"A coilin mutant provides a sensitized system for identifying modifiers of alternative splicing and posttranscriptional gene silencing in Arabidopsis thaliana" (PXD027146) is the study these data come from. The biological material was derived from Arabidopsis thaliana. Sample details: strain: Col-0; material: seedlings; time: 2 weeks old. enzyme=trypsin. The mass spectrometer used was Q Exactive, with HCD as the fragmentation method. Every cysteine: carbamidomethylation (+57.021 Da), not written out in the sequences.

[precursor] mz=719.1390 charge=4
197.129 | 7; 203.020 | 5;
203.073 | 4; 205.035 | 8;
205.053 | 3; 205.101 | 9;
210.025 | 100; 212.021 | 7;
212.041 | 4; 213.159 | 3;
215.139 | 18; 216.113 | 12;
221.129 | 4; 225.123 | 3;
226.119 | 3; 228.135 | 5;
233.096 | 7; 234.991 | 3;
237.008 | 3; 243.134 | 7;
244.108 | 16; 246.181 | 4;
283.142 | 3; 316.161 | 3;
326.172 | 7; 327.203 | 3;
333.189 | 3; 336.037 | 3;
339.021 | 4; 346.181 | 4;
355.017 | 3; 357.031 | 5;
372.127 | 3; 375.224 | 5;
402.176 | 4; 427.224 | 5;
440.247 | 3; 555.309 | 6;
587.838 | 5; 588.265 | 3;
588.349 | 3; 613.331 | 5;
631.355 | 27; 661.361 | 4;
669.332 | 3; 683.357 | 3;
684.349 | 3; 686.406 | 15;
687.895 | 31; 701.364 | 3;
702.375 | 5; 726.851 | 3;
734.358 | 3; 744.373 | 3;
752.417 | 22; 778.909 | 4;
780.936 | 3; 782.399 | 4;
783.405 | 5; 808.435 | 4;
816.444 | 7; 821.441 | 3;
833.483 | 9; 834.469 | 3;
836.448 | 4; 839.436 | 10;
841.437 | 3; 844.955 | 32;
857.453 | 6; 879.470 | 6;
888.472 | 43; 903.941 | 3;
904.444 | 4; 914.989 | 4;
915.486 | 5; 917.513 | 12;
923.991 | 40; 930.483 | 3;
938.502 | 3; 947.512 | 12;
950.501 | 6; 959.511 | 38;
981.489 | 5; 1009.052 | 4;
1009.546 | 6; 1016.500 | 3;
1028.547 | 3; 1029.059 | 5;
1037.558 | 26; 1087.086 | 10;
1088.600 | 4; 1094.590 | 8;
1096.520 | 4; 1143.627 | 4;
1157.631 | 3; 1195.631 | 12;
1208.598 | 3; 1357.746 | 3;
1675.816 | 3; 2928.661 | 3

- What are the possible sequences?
  GWGTSVIVGVAASGQEISTRPFQLVTGR
ID confidence: almost certain

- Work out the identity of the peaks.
  333.189,y3 +TGR
917.513,y8
587.838,y10^2 +TR
631.355,y11^2 +S
687.895,y12^2 +I
752.417,y13^2 +E
816.444,y14^2 +Q
844.955,y15^2 +G
888.472,y16^2 +S
923.991,y17^2 +A
959.511,y18^2 +A
1009.052,y19^2 +V
1037.558,y20^2 +G
1087.086,y21^2 +V
1143.627,y22^2 +I
244.108,b2 +GW
402.176,b4 +GT
701.364,b7 +SVI
857.453,b9 +VG
316.161,y3-17
1157.631,y10-17
1357.746,y12-17
836.448,y15-17^2
879.470,y16-18^2
914.989,y17-18^2
915.486,y17-17^2
950.501,y18-18^2
1028.547,y20-18^2
683.357,b7-18
839.436,b9-18
938.502,b10-18
1009.546,b11-18
216.113,a2
213.159,internal VI
215.139,internal EI-28
225.123,internal EI-18
228.135,internal GVA
243.134,internal EI
327.203,internal VGVA

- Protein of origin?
  Alcohol dehydrogenase class-3 (ADH2, Q96533), residues 288 to 315 (other genes whose proteins hold it: 3).